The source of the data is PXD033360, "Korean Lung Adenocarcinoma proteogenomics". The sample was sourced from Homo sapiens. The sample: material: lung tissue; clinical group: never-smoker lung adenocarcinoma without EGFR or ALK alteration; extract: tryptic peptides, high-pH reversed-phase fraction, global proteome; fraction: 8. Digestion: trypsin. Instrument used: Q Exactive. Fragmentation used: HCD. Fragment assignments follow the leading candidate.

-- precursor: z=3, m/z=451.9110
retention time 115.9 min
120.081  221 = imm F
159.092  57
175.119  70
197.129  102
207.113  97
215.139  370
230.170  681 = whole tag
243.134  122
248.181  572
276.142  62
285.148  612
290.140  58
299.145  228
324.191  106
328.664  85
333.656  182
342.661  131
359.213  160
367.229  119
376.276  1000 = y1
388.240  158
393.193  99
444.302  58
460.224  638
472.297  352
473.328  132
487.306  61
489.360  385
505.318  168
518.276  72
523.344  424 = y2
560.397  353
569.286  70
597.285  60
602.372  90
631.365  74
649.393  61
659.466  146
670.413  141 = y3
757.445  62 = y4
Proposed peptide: [Acetyl]-MLFYSFFK[TMT6plex] (75%); else [TMT6plex]-EIC[Carbamidomethyl]ESEK[TMT6plex] via the M+1 peak (5%)
Neutral mass: 1352.711 Da